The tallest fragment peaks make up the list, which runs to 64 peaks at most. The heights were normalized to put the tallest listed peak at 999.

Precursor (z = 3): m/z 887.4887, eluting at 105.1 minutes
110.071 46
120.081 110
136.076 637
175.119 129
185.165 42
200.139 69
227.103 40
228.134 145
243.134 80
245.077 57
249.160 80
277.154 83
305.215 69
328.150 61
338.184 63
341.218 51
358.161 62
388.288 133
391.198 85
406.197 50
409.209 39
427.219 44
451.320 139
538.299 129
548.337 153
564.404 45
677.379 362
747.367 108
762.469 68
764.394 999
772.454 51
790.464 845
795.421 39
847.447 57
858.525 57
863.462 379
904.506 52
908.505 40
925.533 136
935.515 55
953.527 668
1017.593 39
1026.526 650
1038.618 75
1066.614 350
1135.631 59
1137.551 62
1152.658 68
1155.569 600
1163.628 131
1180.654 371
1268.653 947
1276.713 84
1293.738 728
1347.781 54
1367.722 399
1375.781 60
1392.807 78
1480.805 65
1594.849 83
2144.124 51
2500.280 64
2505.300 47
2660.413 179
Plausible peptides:
1. K[+304.2071]DELYLNLVLEYVPETVYR, probability 99%
Protein match: Glycogen synthase kinase-3 alpha (Gsk3a, P18265)
Residues: 186-204
Order not shown by the fragments: K1-D2, P14-E15, T16-V17
Ions assigned:
136.076  immonium Y
175.119  y1
200.139  internal-LN-CO
227.103  internal-PE
228.134  internal-LN
243.134  internal-EL
245.077  internal-DE
249.160  internal-LY-CO
277.154  internal-LY
305.215  tag ion
328.150  internal-PET
338.184  y2
341.218  internal-LNL
358.161  internal-DEL
391.198  internal-YLN
406.197  internal-ELY
427.219  internal-VPET
538.299  y4
548.337  b2
677.379  b3
747.367  y6-NH3
762.469  a4
764.394  y6
772.454  b4-H2O
790.464  b4
863.462  y7
925.533  a5
935.515  b5-H2O
953.527  b5
1026.526  y8
1038.618  a6
1066.614  b6
1137.551  y9-H2O
1152.658  a7
1155.569  y9
1163.628  b7-NH3
1180.654  b7
1268.653  y10
1276.713  b8-NH3
1293.738  b8
1367.722  y11
1375.781  b9-NH3
1392.807  b9
1480.805  y12
1594.849  y13

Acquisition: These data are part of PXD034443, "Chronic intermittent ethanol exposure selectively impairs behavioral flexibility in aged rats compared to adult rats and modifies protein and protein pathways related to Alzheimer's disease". Organism(s): Rattus norvegicus. Sample details: material: hippocampus; time: young adult (8 weeks old at start); tmt mix: ethanol gavage and water gavage rats; fraction: 1. Proteolysis: trypsin. Spectra were acquired on Q Exactive HF.